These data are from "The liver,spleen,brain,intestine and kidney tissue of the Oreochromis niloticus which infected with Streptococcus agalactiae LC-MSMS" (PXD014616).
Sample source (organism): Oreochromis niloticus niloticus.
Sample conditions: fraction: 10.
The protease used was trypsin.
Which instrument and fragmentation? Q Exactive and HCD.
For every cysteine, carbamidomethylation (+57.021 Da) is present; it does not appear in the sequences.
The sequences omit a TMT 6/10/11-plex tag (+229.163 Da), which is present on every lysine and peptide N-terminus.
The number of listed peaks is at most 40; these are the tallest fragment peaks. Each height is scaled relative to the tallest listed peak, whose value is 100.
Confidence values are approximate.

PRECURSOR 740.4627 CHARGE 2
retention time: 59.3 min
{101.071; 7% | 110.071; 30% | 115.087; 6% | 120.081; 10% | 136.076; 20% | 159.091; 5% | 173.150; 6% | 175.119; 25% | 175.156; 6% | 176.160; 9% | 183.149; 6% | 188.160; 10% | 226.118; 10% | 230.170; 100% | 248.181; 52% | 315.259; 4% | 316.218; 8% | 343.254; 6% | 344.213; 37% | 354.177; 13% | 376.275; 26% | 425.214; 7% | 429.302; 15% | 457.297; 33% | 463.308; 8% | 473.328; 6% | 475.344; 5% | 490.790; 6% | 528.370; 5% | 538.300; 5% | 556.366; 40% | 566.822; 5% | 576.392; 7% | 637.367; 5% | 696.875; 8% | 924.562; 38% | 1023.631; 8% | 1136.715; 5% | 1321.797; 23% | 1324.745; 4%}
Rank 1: NLVPQQALVIR
P(correct): 0.90
Elemental formula: C64[13C]4H119N18[15N]O17
Precursor mass error: -1.9 ppm
Explained intensity: 56%
Bond coverage: 4 of 10
Fragment assignments:
* 101.071 = Q immonium
* 175.119 = y1
* 230.170 = cleaved tag
* 316.218 = a1
* 344.213 = b1
* 354.177 = internal-PQQ
* 425.214 = internal-PQQA
* 429.302 = a2
* 457.297 = b2
* 528.370 = a3
* 538.300 = internal-PQQAL
* 556.366 = b3
* 637.367 = internal-PQQALV
* 924.562 = y8
* 1023.631 = y9
* 1136.715 = y10